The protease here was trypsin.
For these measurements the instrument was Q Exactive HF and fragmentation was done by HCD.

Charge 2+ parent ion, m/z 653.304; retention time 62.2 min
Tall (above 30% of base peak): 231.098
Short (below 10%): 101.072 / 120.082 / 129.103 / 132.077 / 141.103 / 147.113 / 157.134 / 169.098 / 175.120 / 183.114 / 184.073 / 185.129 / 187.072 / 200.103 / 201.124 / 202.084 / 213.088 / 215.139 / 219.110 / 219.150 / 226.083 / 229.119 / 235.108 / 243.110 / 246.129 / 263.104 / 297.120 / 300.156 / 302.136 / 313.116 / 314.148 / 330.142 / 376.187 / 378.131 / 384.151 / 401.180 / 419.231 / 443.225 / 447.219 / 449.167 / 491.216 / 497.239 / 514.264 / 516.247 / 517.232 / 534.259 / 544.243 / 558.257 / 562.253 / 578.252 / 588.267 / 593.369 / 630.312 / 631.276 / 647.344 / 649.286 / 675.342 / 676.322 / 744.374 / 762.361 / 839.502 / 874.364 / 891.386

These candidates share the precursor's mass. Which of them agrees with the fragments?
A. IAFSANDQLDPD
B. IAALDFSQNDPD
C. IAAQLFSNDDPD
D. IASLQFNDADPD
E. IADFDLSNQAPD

Answer: E
In terms of matched b and y ions, the counts are 3 for A, 2 for B, 2 for C, 2 for D and 10 for E.

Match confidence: almost certain
Assignments:
- y(2), 231.098
- y(3), 302.136
- y(5), 544.243
- y(6), 631.276
- b(2), 185.129
- b(3), 300.156
- b(4), 447.219
- b(5), 562.253
- b(6), 675.342
- b(7), 762.361
- y(2)-H2O, 213.088
- a(2), 157.134
- a(4), 419.231
- a(5), 534.259
- a(6), 647.344
- internal AP-CO, 141.103
- internal AP, 169.098
- internal LS-H2O, 183.114
- internal SN-H2O, 184.073
- internal AD, 187.072
- internal QA, 200.103
- internal LS, 201.124
- internal SN, 202.084
- internal DL, 229.119
- internal DF-CO, 235.108
- internal NQ, 243.110
- internal DF, 263.104
- internal NQA, 314.148
- internal SNQ, 330.142
- internal FDL, 376.187
- internal DFD, 378.131
- internal SNQA, 401.180
- internal LSNQ, 443.225
- internal ADFD, 449.167
- internal DFDL, 491.216
- imm. Q, 101.072
- imm. F, 120.082